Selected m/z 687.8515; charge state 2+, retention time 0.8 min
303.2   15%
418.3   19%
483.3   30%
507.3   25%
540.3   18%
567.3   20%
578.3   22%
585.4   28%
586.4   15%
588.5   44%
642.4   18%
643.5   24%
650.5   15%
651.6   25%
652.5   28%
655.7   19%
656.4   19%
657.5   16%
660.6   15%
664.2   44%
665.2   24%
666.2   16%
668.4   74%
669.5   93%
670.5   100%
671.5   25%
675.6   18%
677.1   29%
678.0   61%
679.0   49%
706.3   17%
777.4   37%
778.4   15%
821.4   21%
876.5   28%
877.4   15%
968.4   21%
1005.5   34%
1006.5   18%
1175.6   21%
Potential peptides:
1. AQGIEVLMDDRK: secure
Mods: none
Formula: C57H99N17O20S
Mass error: -6.4 ppm
Share of listed intensity explained: 31%
Bonds covered: 8 of 11
Neutral mass: 1373.688 Da
Matched peaks: {"y(5)+": 664.2, "y(10)++": 588.5, "y(6)+": 777.4, "y(8)+": 1005.5, "y(11)++": 652.5, "y(7)+": 876.5, "y(5)+ isotope": 665.2, "y(11)-H2O++": 643.5, "y(10)+": 1175.6, "y(3)+": 418.3, "y(8)+ isotope": 1006.5, "y(6)+ isotope": 778.4, "y(2)+": 303.2, "y(7)+ isotope": 877.4}

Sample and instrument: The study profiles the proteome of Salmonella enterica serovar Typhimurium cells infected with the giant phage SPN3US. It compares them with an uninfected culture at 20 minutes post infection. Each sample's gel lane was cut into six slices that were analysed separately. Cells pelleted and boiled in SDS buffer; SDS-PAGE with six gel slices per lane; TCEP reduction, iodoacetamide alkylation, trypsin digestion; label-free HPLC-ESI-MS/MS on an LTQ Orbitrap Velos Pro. Peptides were generated by digestion with trypsin. Analysis was carried out on LTQ Orbitrap Velos. Fragment tolerance: 0.5 m/z.